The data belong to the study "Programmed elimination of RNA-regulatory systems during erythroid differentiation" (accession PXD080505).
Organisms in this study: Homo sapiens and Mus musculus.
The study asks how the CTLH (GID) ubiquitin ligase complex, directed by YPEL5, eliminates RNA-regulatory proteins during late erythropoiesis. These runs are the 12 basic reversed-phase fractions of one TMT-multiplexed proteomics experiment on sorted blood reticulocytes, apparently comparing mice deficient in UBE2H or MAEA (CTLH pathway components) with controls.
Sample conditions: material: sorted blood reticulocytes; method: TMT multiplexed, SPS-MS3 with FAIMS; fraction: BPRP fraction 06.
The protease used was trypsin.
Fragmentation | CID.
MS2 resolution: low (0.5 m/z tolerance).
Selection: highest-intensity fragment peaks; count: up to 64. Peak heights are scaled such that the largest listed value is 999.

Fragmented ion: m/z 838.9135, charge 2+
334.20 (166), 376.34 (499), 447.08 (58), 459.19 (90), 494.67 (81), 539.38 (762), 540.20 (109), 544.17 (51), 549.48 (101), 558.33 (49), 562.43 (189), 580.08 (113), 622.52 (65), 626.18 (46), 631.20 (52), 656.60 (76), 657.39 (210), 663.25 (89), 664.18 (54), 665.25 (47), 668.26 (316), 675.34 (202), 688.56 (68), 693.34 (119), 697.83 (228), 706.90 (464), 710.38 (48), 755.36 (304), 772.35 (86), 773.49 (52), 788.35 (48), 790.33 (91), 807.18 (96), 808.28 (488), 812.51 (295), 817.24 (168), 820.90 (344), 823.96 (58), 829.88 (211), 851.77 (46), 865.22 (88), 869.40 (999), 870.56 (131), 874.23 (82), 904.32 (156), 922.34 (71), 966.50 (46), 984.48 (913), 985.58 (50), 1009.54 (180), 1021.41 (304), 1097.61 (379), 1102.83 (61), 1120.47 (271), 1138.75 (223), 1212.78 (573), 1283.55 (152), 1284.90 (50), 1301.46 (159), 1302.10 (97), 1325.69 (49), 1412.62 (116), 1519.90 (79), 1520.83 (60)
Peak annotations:
y1+ 376.34
y2+ 539.38
y3+ 668.26
y4+ 755.36
y5+ 812.51
y6+ 869.40
y7+ 984.48
y8+ 1097.61
y8++ 549.48
y9+ 1212.78
y10+ 1325.69
y10++ 663.25
y11+ 1412.62
y11++ 706.90
y12++ 788.35
b5+ 580.08
b6+ 693.34
b7+ 808.28
b8+ 865.22
b9+ 922.34
b10+ 1009.54
b11+ 1138.75
b12+ 1301.46
y7-H2O+ 966.50
b3-H2O+ 334.20
b4-H2O+ 447.08
b5-H2O+ 562.43
b6-H2O+ 675.34
b7-H2O+ 790.33
b9-H2O+ 904.32
b11-H2O+ 1120.47
b12-H2O+ 1283.55
precursor-H2O++ 829.88
y2+ isotope 540.20
y6+ isotope 870.56
y7+ isotope 985.58
Top candidate: TYSLDLDGGSEYK(+229.16) - 99%
PTMs: a TMT 6/10/11-plex tag on K13 | Molecular formula: C71[13C]4H114N15[15N]O27 | Intensity explained: 77% | From protein: tRNA (cytidine(32)/guanosine(34)-2'-O)-methyltransferase (Ftsj1, Q8CBC7) | Position in protein: 249-261 | Neutral mass: 1675.812 Da | Residues the ladder does not order: none